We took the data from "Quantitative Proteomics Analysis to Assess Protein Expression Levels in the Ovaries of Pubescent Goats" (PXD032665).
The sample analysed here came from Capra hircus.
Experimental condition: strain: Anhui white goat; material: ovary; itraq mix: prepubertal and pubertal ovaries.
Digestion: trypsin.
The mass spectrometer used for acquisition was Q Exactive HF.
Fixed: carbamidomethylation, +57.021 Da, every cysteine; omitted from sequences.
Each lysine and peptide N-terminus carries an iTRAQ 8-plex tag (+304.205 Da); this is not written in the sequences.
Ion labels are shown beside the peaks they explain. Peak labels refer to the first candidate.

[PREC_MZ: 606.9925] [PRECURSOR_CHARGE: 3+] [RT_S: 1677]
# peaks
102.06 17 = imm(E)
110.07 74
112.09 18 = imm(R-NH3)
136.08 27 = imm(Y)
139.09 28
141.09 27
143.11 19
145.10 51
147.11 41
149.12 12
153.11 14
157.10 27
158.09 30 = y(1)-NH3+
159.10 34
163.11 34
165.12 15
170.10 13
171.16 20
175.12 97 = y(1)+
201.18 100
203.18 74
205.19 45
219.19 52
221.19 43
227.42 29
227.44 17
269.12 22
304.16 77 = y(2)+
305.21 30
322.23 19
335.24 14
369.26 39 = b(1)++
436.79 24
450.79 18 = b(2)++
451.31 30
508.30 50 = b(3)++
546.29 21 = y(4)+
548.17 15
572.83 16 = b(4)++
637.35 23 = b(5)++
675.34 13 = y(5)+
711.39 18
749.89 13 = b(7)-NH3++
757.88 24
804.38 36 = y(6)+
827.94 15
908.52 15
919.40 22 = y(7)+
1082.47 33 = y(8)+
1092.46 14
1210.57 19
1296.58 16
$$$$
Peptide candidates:
1. KYDEELEER	0.99
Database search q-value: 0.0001
Observed mass: 1817.956 Da